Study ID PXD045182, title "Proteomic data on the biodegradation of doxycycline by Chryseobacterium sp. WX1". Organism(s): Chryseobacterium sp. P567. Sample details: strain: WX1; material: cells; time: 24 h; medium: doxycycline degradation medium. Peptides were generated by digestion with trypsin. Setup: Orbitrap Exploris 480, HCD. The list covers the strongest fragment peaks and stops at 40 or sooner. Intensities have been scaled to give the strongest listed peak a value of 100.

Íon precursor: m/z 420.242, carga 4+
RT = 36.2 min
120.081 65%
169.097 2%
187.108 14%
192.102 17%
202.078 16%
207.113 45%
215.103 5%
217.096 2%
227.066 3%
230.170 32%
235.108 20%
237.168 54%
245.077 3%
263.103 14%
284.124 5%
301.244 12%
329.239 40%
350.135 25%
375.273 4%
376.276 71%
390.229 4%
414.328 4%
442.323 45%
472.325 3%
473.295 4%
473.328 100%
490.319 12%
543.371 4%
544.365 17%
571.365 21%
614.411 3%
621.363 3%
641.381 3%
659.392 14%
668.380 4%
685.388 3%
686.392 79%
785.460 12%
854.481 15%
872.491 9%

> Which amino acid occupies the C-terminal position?
K = lysine.

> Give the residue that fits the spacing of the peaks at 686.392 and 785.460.
The step is 99.068; valine (V) has residue mass 99.068 and matches it.

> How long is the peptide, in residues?
A total of 11 residues.

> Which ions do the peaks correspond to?
376.276 is y1; 473.328 is y2; 237.168 is y2²⁺; 544.365 is y3; 659.392 is y4; 329.239 is b1; 442.323 is b2; 571.365 is b3; 686.392 is b4; 785.460 is b5; 872.491 is b6; 641.381 is y4-H2O; 668.380 is b4-H2O; 854.481 is b6-H2O; 301.244 is a1; 414.328 is a2; 543.371 is a3; 169.097 is AP internal; 187.108 is VS internal; 207.113 is SF-CO internal; 215.103 is DV internal; 217.096 is SF-H2O internal; 227.066 is ED-H2O internal; 235.108 is SF internal; 245.077 is ED internal; 263.103 is FD internal; 284.124 is DAP internal; 350.135 is SFD internal; 120.081 is F immonium; 230.170 is whole tag

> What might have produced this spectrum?
(tmt)-VLEDVSFDAPK(tmt) (0.99)

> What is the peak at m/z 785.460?
m/z 785.460 represents b5, namely the first 5 residues (VLEDV), charge 1+.